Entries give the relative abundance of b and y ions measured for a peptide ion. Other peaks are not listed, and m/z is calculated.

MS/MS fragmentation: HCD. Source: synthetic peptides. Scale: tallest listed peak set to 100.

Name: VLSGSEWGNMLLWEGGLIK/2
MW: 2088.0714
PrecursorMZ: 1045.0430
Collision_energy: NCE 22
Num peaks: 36
147.113 11 y(1)
213.160 9 b(2)
260.197 11 y(2)
300.192 3 b(3)
357.213 2 b(4)
373.281 2 y(3)
430.302 9 y(4)
444.245 10 b(5)
487.324 39 y(5)
573.288 30 b(6)
616.366 48 y(6)
758.903 4 y(13)^2
759.367 34 b(7)
802.446 85 y(7)
816.389 10 b(8)
866.940 6 y(15)^2
895.451 16 y(16)^2
915.530 52 y(8)
930.432 19 b(9)
938.967 99 y(17)^2
995.509 16 y(18)^2
1028.614 43 y(9)
1061.472 23 b(10)
1159.654 23 y(10)
1174.556 28 b(11)
1273.697 24 y(11)
1287.640 32 b(12)
1330.719 100 y(12)
1473.719 16 b(13)
1516.798 66 y(13)
1602.762 10 b(14)
1645.841 14 y(14)
1732.873 6 y(15)
1789.894 4 y(16)
1876.926 7 y(17)
1942.973 4 b(18)

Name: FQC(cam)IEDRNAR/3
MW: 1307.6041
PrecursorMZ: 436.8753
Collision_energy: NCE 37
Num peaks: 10
175.119 100 y(1)
246.156 9 y(2)
258.654 44 y(4)^2
276.134 5 b(2)
316.167 23 y(5)^2
360.199 14 y(3)
380.688 15 y(6)^2
437.230 39 y(7)^2
517.246 55 y(8)^2
581.275 16 y(9)^2

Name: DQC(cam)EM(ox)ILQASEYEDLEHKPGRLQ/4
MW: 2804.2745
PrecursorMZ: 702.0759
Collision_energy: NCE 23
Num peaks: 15
147.076 100 y(1)
244.093 33 b(2)
260.160 22 y(2)
404.123 6 b(3)
570.336 22 y(5)
591.292 8 y(15)^3
661.347 7 y(11)^2
680.201 25 b(5)
742.878 37 y(12)^2
793.286 39 b(6)
807.400 15 y(13)^2
850.916 42 y(14)^2
886.434 49 y(15)^2
906.370 14 b(7)
950.463 40 y(16)^2

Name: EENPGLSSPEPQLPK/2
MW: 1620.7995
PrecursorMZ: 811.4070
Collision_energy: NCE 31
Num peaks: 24
147.113 9 y(1)
244.166 76 y(2)
259.092 30 b(2)
357.250 17 y(3)
373.135 20 b(3)
404.732 3 y(7)^2
448.248 1 y(8)^2
527.210 7 b(5)
582.361 76 y(5)
625.343 63 y(12)^2
640.294 12 b(6)
682.364 5 y(13)^2
711.404 4 y(6)
727.326 6 b(7)
808.456 77 y(7)
814.358 3 b(8)
895.488 51 y(8)
982.520 100 y(9)
1040.453 1 b(10)
1095.604 19 y(10)
1152.626 20 y(11)
1249.679 50 y(12)
1363.722 2 y(13)
1378.649 1 b(13)

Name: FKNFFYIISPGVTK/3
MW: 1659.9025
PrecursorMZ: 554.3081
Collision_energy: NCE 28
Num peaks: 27
248.160 11 y(2)
251.155 15 y(5)^2
276.171 4 b(2)
294.671 10 y(6)^2
342.679 2 b(5)^2
347.229 2 y(3)
351.213 8 y(7)^2
390.214 2 b(3)
404.250 7 y(4)
407.755 3 y(8)^2
424.211 11 b(6)^2
480.753 5 b(7)^2
489.287 1 y(9)^2
501.303 77 y(5)
537.282 7 b(4)
537.295 7 b(8)^2
580.811 2 b(9)^2
588.335 100 y(6)
684.350 16 b(5)
701.419 96 y(7)
757.424 1 y(13)^2
814.503 23 y(8)
847.414 47 b(6)
960.498 26 b(7)
977.567 7 y(9)
1073.582 2 b(8)
1160.614 1 b(9)

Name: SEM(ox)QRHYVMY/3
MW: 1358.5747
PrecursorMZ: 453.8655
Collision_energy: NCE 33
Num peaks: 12
182.081 64 y(1)
217.082 5 b(2)
313.122 3 y(2)
324.642 1 b(5)^2
393.172 61 b(6)^2
474.703 100 b(7)^2
524.237 38 b(8)^2
589.758 3 b(9)^2
648.277 8 b(5)
785.336 57 b(6)
948.399 8 b(7)
1047.468 4 b(8)

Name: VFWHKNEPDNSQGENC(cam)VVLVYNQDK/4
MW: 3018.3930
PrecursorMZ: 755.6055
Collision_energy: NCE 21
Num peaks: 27
147.113 3 y(1)
262.140 4 y(2)
334.156 7 y(5)^2
383.690 8 y(6)^2
390.198 4 y(3)
440.232 13 y(7)^2
489.766 20 y(8)^2
504.241 20 y(4)
539.301 4 y(9)^2
594.933 16 b(15)^3
648.276 71 b(16)^3
667.305 91 y(5)
681.299 34 b(17)^3
714.322 28 b(18)^3
741.842 13 b(12)^2
752.016 10 b(19)^3
766.373 85 y(6)
770.352 4 b(13)^2
834.874 23 b(14)^2
879.457 100 y(7)
891.895 23 b(15)^2
971.910 69 b(16)^2
978.525 88 y(8)
1021.445 67 b(17)^2
1070.979 50 b(18)^2
1077.594 6 y(9)
1127.521 20 b(19)^2

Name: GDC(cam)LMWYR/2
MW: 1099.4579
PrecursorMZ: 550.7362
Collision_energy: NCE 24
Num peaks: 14
173.056 8 b(2)
175.119 10 y(1)
333.086 44 b(3)
338.182 24 y(2)
446.170 12 b(4)
464.712 30 y(6)^2
522.226 2 y(7)^2
524.262 64 y(3)
577.211 9 b(5)
655.302 100 y(4)
763.290 3 b(6)
768.386 48 y(5)
926.354 2 b(7)
928.417 17 y(6)

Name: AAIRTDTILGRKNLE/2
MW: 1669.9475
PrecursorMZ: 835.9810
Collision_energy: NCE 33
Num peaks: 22
143.081 4 b(2)
148.060 6 y(1)
256.166 8 b(3)
412.267 18 b(4)
503.282 11 y(4)
584.844 30 b(11)^2
628.341 100 b(6)
648.891 12 b(12)^2
705.912 18 b(13)^2
708.402 8 y(12)^2
716.405 17 y(6)
729.389 9 b(7)
762.454 27 b(14)^2
829.489 14 y(7)
842.473 17 b(8)
942.573 9 y(8)
955.557 18 b(9)
1012.579 6 b(10)
1043.621 85 y(9)
1158.648 15 y(10)
1168.680 8 b(11)
1259.695 31 y(11)

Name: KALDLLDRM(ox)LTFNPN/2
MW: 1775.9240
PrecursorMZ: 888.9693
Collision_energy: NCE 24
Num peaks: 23
133.061 1 y(1)
200.139 1 b(2)
230.114 87 y(2)
313.223 4 b(3)
344.156 26 y(3)
428.250 8 b(4)
491.225 5 y(4)
541.334 3 b(5)
592.273 6 y(5)
643.860 4 b(11)^2
654.419 5 b(6)
717.395 9 b(12)^2
769.445 8 b(7)
774.416 100 b(13)^2
822.943 16 b(14)^2
1008.493 6 y(8)
1123.520 4 y(9)
1185.666 7 b(10)
1236.604 3 y(10)
1286.714 6 b(11)
1349.688 3 y(11)
1433.782 10 b(12)
1547.825 7 b(13)

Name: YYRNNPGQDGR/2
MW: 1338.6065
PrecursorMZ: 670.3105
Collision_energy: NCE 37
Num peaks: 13
175.119 14 y(1)
232.140 100 y(2)
327.134 9 b(2)
347.167 5 y(3)
483.235 8 b(3)
507.247 5 y(9)^2
629.300 32 y(6)
711.321 22 b(5)
743.343 9 y(7)
857.386 19 y(8)
865.395 7 b(7)
993.454 11 b(8)
1108.481 47 b(9)